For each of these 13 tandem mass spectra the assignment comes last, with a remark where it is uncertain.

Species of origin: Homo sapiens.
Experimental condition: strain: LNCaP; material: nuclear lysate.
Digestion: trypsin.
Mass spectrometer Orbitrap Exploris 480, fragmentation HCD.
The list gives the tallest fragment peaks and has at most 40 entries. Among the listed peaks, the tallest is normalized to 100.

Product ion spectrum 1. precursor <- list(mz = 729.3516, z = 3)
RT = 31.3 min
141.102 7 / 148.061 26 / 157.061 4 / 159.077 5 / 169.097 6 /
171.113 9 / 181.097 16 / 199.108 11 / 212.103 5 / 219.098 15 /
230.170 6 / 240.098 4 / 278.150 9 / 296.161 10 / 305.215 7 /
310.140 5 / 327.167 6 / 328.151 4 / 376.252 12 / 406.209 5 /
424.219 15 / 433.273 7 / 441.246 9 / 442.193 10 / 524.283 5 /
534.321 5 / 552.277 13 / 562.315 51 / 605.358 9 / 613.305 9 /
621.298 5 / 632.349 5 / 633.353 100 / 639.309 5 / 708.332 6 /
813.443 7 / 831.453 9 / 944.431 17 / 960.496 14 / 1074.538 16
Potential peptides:
1. (+304.21)-AGEAPTENPAPPTQQSSAE | 99%
Precursor mass error: -5.9 ppm
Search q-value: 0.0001
Taxon: Homo sapiens
Observed mass: 2185.033 Da
Order taken from the database: P5-T6, P9-A10, P11-S17
Assignments:
141.102 internal-AP-CO
148.061 y1
159.077 internal-SA
169.097 internal-AP
171.113 internal-PT-CO
181.097 internal-PT-H2O
199.108 internal-PT
212.103 internal-NP
219.098 y2
278.150 internal-PPT-H2O
296.161 internal-PPT
305.215 intact tag
310.140 internal-PTE-H2O
327.167 internal-PTQ
328.151 internal-PTE
376.252 b1
424.219 internal-PPTQ
433.273 b2
442.193 internal-PTEN
534.321 a3
552.277 internal-PPTQQ
562.315 b3
605.358 a4
633.353 b4
639.309 internal-PPTQQS
813.443 b6-H2O
831.453 b6
944.431 y9
960.496 b7
1074.538 b8

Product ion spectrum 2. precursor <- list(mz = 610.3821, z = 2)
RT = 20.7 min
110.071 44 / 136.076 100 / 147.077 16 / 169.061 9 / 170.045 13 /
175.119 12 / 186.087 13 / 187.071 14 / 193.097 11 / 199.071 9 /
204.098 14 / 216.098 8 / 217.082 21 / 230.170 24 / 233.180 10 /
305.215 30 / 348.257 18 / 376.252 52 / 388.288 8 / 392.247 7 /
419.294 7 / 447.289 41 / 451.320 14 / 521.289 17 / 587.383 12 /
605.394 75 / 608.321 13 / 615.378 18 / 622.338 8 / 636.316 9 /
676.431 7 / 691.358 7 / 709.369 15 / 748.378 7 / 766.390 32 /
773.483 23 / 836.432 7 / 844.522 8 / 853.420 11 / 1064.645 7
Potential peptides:
1. (+304.21)-AAPAPGK(+304.21) | 98%
Precursor mass error: -7.0 ppm
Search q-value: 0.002
Taxon: Homo sapiens
Observed mass: 1218.750 Da
Order taken from the database: P5-G6
Assignments:
305.215 intact tag
348.257 a1
376.252 b1
419.294 a2
447.289 b2
451.320 y1
587.383 y3-H2O
605.394 y3
615.378 b4
676.431 y4
773.483 y5
844.522 y6

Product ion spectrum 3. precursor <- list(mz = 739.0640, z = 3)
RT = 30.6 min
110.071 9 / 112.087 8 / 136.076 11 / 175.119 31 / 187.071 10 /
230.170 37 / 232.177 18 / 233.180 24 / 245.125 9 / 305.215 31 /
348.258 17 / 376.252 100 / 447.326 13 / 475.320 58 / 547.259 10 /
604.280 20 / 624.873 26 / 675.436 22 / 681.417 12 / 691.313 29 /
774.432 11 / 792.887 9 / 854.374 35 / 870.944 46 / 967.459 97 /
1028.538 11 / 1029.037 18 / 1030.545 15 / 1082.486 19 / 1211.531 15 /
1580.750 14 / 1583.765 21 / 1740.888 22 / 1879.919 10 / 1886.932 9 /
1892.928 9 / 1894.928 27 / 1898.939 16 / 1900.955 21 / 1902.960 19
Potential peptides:
1. (+304.21)-AVPK(+304.21)EDIYSGGGGGGSR | 99%
Precursor mass error: -8.5 ppm
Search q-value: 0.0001
Taxon: Homo sapiens
Observed mass: 2214.170 Da
Order taken from the database: P3-K4, G11-S16
Assignments:
112.087 imm(R-NH3)
136.076 imm(Y)
175.119 y1
245.125 y2-NH3
305.215 intact tag
348.258 a1
376.252 b1
447.326 a2
475.320 b2
547.259 y7
604.280 y8
624.873 b6++
681.417 b7++
691.313 y9
774.432 internal-PK(+304.21)ED
854.374 y10
870.944 y15++
967.459 y11
1082.486 y12
1211.531 y13
1740.888 y15

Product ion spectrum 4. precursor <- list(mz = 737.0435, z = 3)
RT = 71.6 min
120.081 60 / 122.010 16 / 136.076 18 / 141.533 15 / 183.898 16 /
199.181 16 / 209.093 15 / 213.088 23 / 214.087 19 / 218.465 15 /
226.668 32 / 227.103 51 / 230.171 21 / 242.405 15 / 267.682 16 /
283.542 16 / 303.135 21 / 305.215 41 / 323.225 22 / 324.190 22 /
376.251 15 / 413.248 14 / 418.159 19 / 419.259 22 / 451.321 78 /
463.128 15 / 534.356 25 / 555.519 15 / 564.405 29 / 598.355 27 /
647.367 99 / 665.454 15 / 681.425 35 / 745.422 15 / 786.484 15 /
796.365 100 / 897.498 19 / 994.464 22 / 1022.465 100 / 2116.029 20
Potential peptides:
1. (+304.21)-NLDC(+45.99)PELISEFM(+15.99)K(+304.21) | 99%
Precursor mass error: -1.8 ppm
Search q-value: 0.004
Taxon: Homo sapiens
Observed mass: 2208.109 Da
Order taken from the database: L2-D3, P5-E6, L7-E10
Assignments:
120.081 imm(F)
209.093 internal-PE-H2O
227.103 internal-PE
305.215 intact tag
419.259 b1
451.321 y1
534.356 y2-CH4SO
598.355 y2
647.367 b3
681.425 y3-CH4SO
745.422 y3
796.365 b4
897.498 y5-CH4SO
994.464 a6
1022.465 b6

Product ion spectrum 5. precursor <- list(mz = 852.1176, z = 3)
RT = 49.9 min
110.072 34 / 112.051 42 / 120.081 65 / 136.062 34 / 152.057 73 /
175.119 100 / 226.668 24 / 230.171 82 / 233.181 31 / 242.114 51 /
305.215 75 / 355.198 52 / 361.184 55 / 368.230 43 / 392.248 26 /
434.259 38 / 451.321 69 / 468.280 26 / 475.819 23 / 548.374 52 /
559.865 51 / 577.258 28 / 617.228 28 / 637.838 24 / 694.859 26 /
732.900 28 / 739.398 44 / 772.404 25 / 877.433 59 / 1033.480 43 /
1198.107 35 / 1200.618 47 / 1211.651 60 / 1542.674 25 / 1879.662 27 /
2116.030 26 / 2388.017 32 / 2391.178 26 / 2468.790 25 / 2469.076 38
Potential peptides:
1. (+304.21)-EGQEEVLK(+304.21)EVVESEGER | 90%
Precursor mass error: -4.3 ppm
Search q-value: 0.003
Taxon: Homo sapiens
Observed mass: 2553.331 Da
Order taken from the database: G2-K8, E9-E12, S13-E14, G15-E16
Assignments:
175.119 y1
305.215 intact tag
361.184 y3
434.259 b1
577.258 y5
1033.480 y9

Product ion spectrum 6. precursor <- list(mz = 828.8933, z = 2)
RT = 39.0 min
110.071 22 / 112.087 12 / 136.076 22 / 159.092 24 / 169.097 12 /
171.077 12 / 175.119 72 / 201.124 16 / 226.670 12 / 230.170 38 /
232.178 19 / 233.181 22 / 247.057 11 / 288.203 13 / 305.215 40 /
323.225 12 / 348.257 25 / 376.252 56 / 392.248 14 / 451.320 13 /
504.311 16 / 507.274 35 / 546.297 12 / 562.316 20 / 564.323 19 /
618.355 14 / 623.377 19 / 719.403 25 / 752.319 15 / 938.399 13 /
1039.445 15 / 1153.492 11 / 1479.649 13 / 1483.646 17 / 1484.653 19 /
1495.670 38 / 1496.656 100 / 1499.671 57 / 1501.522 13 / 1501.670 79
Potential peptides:
1. (+304.21)-AQNTWGC(+45.99)GNSLR | 99%
Precursor mass error: -6.8 ppm
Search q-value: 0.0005
Taxon: Homo sapiens
Observed mass: 1655.772 Da
Order taken from the database: G6-C7, G8-S10
Assignments:
112.087 imm(R-NH3)
159.092 imm(W)
175.119 y1
288.203 y2
305.215 intact tag
348.257 a1
376.252 b1
504.311 b2
546.297 y5
618.355 b3
719.403 b4
752.319 y7
938.399 y8
1039.445 y9
1153.492 y10

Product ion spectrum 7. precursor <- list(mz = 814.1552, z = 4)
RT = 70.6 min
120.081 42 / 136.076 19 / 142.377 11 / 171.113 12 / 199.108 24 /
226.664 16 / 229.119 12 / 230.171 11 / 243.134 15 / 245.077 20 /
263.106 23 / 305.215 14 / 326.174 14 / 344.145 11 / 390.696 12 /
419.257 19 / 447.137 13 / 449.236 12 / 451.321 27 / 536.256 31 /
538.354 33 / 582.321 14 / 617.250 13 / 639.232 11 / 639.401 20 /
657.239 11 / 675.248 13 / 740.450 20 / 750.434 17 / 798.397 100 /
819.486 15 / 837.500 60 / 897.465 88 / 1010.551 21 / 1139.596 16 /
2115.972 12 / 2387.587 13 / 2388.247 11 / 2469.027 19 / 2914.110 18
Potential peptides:
1. (+304.21)-NYSEVIEVDESDVEEDIFPTTSK(+304.21) | 99%
Precursor mass error: -4.3 ppm
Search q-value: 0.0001
Taxon: Homo sapiens
Observed mass: 3252.592 Da
Order taken from the database: S3-E4, V8-F18
Assignments:
120.081 imm(F)
136.076 imm(Y)
171.113 internal-PT-CO
199.108 internal-PT
229.119 internal-EV
243.134 internal-IE
245.077 internal-DE
305.215 intact tag
344.145 internal-EVD
419.257 b1
447.137 internal-DESD
451.321 y1
538.354 y2
582.321 b2
639.401 y3
740.450 y4
798.397 b4
819.486 y5-H2O
837.500 y5
897.465 b5
1010.551 b6
1139.596 b7

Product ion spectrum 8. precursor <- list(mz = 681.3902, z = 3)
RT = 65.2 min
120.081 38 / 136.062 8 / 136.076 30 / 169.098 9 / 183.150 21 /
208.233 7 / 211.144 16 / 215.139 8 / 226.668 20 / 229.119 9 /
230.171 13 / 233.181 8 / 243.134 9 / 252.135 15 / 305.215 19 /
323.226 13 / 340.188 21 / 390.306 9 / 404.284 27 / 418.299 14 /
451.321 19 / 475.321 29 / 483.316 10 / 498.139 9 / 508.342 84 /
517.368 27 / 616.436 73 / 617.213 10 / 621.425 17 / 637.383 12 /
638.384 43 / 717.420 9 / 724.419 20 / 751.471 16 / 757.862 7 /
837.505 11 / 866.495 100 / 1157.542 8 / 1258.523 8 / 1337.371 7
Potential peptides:
1. (+304.21)-VAYLDPLELSEGK(+304.21) | 99%
Precursor mass error: -5.1 ppm
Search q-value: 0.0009
Taxon: Homo sapiens
Observed mass: 2041.149 Da
Order taken from the database: P6-E8
Assignments:
136.076 imm(Y)
183.150 internal-PL-CO
211.144 internal-PL
215.139 internal-LE-CO
229.119 internal-LD
243.134 internal-LE
305.215 intact tag
340.188 internal-PLE
404.284 b1
451.321 y1
475.321 b2
508.342 y2
637.383 y3
638.384 b3
724.419 y4
751.471 b4
837.505 y5
866.495 b5

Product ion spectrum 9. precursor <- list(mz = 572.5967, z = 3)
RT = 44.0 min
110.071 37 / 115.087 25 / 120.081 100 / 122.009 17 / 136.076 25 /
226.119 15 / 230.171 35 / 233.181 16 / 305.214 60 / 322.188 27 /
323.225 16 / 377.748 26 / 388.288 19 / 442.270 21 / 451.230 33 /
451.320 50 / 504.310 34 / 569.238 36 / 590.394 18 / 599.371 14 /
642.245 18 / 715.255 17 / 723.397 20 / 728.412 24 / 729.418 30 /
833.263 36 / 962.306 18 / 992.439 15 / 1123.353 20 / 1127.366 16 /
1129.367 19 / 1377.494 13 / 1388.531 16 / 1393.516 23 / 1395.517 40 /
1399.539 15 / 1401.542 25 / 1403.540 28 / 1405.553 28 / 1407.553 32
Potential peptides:
1. (+304.21)-DC(+45.99)C(+45.99)EDFK(+304.21)R | 75%
2. something else | 25%
Observed mass: 1714.768 Da
Assignments:
120.081 imm(F)
305.214 intact tag
377.748 y3++
569.238 b2
590.394 y2-NH3
962.306 b5

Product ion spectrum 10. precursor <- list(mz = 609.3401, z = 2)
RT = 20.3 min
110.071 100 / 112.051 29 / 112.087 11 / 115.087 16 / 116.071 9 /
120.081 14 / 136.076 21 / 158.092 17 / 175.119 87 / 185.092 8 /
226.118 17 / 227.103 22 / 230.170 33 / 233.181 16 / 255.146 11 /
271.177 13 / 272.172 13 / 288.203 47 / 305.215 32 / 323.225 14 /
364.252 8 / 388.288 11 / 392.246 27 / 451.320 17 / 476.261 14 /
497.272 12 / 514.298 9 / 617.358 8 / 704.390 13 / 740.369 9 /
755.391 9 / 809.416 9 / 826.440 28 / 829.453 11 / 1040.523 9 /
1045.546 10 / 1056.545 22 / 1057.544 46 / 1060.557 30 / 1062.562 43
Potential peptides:
1. (+304.21)-SPAGSPELR | 99%
Precursor mass error: -6.6 ppm
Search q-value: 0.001
Taxon: Homo sapiens
Observed mass: 1216.666 Da
Order taken from the database: P2-G4, P6-E7
Assignments:
112.087 imm(R-NH3)
158.092 y1-NH3
175.119 y1
226.118 internal-PAG
271.177 y2-NH3
288.203 y2
305.215 intact tag
364.252 a1
392.246 b1
497.272 y4-NH3
514.298 y4
617.358 b4
704.390 b5
809.416 y8-NH3
826.440 y8

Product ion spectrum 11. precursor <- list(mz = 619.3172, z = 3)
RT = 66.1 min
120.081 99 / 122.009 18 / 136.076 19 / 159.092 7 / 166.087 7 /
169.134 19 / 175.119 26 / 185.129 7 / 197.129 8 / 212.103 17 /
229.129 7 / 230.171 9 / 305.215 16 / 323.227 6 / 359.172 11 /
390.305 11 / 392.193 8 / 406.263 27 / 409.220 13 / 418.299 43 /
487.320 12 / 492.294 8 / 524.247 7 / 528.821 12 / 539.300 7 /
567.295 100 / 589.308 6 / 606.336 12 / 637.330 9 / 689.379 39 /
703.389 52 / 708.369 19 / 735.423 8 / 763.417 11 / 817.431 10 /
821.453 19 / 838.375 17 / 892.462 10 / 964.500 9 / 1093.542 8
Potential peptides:
1. (+304.21)-IC(+45.99)PVEFNPNFVAR | 99%
Precursor mass error: -7.9 ppm
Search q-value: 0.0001
Taxon: Homo sapiens
Observed mass: 1854.930 Da
Order taken from the database: P3-V4, F10-A12
Assignments:
120.081 imm(F)
169.134 internal-PV-CO
175.119 y1
197.129 internal-PV
212.103 internal-NP
229.129 y2-NH3
305.215 intact tag
359.172 internal-FNP
390.305 a1
409.220 y7++
418.299 b1
492.294 y4
539.300 a2
567.295 b2
589.308 y5-NH3
606.336 y5
703.389 y6
735.423 a4
763.417 b4
817.431 y7
892.462 b5
964.500 y8
1093.542 y9

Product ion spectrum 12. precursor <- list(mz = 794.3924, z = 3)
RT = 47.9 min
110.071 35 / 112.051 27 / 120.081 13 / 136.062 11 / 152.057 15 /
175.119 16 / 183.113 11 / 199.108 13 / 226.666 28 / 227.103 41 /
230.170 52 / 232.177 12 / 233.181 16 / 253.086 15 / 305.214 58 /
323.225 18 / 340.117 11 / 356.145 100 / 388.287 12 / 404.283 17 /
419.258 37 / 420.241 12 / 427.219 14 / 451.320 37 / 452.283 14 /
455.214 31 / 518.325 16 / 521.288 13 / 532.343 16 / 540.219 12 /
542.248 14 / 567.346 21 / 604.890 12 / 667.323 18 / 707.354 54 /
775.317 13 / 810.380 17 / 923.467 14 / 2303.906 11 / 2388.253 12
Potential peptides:
1. (+304.21)-NVC(+45.99)EQGTSTVDQNFGK(+304.21) | 90%
Precursor mass error: -4.0 ppm
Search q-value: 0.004
Taxon: Homo sapiens
Observed mass: 2380.155 Da
Order taken from the database: E4-G15
Assignments:
120.081 imm(F)
305.214 intact tag
419.258 b1
451.320 y1
518.325 b2
667.323 b3

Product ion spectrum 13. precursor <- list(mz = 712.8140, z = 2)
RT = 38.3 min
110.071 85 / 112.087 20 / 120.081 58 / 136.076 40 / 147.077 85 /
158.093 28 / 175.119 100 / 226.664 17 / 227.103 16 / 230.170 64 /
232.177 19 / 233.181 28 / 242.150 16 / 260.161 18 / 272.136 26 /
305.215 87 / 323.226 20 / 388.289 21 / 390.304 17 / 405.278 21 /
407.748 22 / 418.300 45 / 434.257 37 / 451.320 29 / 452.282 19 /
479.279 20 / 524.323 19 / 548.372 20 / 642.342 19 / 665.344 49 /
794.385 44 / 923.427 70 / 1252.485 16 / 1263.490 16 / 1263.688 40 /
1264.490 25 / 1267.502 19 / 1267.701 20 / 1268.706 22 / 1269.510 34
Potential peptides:
1. (+304.21)-EYDQC(+45.99)FNR | 90%
Precursor mass error: -3.6 ppm
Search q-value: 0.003
Taxon: Homo sapiens
Observed mass: 1423.613 Da
Order taken from the database: Y2-N7
Assignments:
112.087 imm(R-NH3)
120.081 imm(F)
136.076 imm(Y)
158.093 y1-NH3
175.119 y1
272.136 y2-NH3
305.215 intact tag
434.257 b1